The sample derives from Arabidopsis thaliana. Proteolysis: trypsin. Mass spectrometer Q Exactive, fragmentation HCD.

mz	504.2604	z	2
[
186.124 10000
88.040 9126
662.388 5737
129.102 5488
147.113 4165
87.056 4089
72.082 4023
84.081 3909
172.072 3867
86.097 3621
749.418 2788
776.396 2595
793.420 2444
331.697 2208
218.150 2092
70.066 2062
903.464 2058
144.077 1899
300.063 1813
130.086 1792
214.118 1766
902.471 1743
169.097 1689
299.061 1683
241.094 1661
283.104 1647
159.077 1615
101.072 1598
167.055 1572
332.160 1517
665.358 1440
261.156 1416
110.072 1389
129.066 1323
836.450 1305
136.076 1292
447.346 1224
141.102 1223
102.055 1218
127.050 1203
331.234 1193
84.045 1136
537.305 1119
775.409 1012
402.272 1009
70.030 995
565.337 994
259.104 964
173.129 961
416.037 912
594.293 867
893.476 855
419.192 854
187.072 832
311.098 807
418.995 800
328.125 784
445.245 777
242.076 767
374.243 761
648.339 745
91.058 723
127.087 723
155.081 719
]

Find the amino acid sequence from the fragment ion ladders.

Precursor record: m/z 504.2604 | charge 2+ | neutral mass 1006.506 Da.

y ions: C-terminus first, starting mass water plus a proton (19.018):
y1 147.113: +128.095 = K
y2 218.150: +71.037 = A
y3 331.234: +113.084 = L/I
y4 402.272: +71.038 = A
y5 565.337: +163.065 = Y
y6 662.388: +97.051 = P
y7 749.418: +87.030 = S
y8 836.450: +87.032 = S
y9 893.476: +57.026 = G
Intact peptide (MH+) less the final y ion: 114.04 = N

The b series is read from the N-terminus and starts from a proton (1.007):
b2 172.072: +171.065 = possibly G + N
b3 259.104: +87.032 = S

The spectrum matches NGSSPYAIAK, whose calculated mass is 1006.508 Da. The masses do not tell L from I, so that choice is not read from the ladders.

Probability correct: 99%
Matched peaks:
70.066 imm. P
84.081 imm. K-NH3
86.097 imm. L/I
87.056 a1
129.102 y1-H2O
130.086 y1-NH3
136.076 imm. Y
144.077 a2
147.113 y1
172.072 b2
218.150 y2
241.094 b3-H2O
242.076 b3-NH3
259.104 b3
328.125 b4-H2O
331.234 y3
331.697 y6++
332.160 PYA internal
402.272 y4
419.192 SPYA internal
445.245 PYAI internal
565.337 y5
662.388 y6
749.418 y7
836.450 y8
893.476 y9